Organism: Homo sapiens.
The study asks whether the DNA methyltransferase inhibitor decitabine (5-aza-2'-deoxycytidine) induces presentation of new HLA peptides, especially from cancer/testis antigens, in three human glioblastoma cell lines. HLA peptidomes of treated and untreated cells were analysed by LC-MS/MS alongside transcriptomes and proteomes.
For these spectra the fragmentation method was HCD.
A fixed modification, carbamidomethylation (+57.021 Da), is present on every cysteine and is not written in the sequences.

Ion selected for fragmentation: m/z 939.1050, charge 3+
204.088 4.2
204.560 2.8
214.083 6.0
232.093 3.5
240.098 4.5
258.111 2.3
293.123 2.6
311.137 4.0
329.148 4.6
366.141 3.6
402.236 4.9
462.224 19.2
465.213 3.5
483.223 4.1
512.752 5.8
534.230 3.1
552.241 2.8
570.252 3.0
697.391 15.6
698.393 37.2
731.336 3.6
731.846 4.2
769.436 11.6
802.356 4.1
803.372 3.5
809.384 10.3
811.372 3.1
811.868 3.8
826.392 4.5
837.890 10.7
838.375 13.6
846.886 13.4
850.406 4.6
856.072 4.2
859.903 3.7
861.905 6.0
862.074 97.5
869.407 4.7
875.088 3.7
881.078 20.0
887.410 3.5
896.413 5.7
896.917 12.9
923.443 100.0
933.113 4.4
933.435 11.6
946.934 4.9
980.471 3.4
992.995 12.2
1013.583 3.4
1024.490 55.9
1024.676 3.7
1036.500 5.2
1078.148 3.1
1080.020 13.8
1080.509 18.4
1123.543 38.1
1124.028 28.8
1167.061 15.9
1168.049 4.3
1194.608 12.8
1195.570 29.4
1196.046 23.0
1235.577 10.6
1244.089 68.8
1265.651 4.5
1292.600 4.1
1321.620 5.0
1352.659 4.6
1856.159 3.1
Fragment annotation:
826.39 y8
923.44 y9 +P
462.22 y9^2+
1024.49 y10 +T
512.75 y10^2+
1123.54 y11 +V
1194.61 y12 +A
1265.65 y13 +A
1352.66 y14 +S
993.00 y20^2+
1036.50 y21^2+ +S
1080.02 y22^2+ +S
1167.06 y24^2+ +SS
1195.57 y25^2+ +G
1244.09 y26^2+ +P
1292.60 y27^2+ +P
862.07 y27^3+
232.09 b3 +SSG
329.15 b4 +P
483.22 b6 +PG
570.25 b7 +S
811.37 b18^2+
846.89 b19^2+ +A
896.41 b20^2+ +V
946.93 b21^2+ +T
1235.58 y26-NH3^2+
214.08 b3-H2O
311.14 b4-H2O
465.21 b6-H2O
552.24 b7-H2O
802.36 b18-H2O^2+
837.89 b19-H2O^2+
838.38 b19-NH3^2+
887.41 b20-H2O^2+
1124.03 b25-H2O^2+
933.11 prec-H2O^3+
933.44 prec-NH3^3+
811.87 b18^2+ isotope
Candidate: SSGPPGSSSSSSSRSQSAAVTPSSTTSSTR (confident)
Calculated monoisotopic mass: 2814.2864 Da; From protein: Proteasomal ubiquitin receptor ADRM1 (ADRM1, Q16186); Position in protein: 197-226; Organism: Homo sapiens; Measured neutral mass: 2814.293 Da; Order not fixed by the main ion series: S1-G3, S11-Q16, S23-R30